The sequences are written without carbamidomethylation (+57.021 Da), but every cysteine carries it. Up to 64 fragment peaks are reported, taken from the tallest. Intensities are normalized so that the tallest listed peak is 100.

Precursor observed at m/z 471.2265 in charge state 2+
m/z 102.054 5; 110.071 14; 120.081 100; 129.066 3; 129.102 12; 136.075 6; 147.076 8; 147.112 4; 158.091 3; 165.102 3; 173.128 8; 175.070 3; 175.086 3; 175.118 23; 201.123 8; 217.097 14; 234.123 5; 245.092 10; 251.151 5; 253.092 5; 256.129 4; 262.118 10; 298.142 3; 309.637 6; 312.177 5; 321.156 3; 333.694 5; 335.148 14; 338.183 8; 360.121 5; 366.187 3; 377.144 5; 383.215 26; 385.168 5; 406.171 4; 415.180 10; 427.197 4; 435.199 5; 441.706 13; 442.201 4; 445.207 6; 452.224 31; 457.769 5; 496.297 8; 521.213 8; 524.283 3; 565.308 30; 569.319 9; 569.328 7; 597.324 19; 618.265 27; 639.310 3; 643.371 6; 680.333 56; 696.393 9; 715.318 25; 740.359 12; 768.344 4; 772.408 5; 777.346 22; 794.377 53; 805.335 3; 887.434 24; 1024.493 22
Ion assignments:
- y1 +R, 175.118
- y2 +Y, 338.183
- y3 +N, 452.224
- y4 +L, 565.308
- y5 +D, 680.333
- y6 +N, 794.377
- b2 +FN, 262.118
- b3 +D, 377.144
- y1-NH3, 158.091
- y2-NH3, 321.156
- y3-NH3, 435.199
- y6-NH3, 777.346
- b2-NH3, 245.092
- b3-NH3, 360.121
- a2, 234.123
- Imm-F, 120.081
- Imm-Y, 136.075
Assignment: FNDLNYR
Certainty: 99%
PTMs: none | Formula: C42H60N12O13 | Mass error: -1.9 ppm | Matched intensity: 48% | Cleavages seen: 6 of 6 | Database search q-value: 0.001 | Observed mass: 940.438 Da | Residues the ladder does not order: none

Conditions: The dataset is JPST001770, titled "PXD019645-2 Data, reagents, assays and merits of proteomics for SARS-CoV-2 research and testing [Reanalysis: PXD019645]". Digestion protease: trypsin. MS used: Orbitrap Fusion Lumos.